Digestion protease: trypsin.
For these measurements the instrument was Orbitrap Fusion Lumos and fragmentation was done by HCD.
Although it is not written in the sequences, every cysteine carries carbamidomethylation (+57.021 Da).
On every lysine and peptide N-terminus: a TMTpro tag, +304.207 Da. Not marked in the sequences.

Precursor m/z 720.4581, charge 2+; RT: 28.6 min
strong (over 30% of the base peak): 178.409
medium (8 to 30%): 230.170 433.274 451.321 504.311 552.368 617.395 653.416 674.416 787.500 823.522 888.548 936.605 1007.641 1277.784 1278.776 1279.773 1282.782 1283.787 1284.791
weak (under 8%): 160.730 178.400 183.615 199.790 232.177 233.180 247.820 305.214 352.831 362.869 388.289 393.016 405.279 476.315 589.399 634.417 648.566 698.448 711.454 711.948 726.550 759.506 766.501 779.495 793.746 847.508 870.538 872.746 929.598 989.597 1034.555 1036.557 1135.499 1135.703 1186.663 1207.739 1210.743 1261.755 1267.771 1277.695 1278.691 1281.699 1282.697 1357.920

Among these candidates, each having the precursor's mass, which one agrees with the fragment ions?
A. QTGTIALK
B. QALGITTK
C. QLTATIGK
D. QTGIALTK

Option B, QALGITTK. Match counts for b and y ions: 4 for A, 14 for B, 4 for C and 6 for D.

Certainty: 0.99
Assignments: 451.32 (y(1)), 552.37 (y(2)), 653.42 (y(3)), 766.50 (y(4)), 823.52 (y(5)), 936.61 (y(6)), 1007.64 (y(7)), 433.27 (b(1)), 504.31 (b(2)), 617.40 (b(3)), 674.42 (b(4)), 787.50 (b(5)), 888.55 (b(6)), 989.60 (b(7)), 870.54 (b(6)-H2O), 405.28 (a(1)), 476.32 (a(2)), 589.40 (a(3)), 759.51 (a(5)), 711.45 (p-H2O²⁺), 711.95 (p-NH3²⁺), 305.21 (cleaved tag)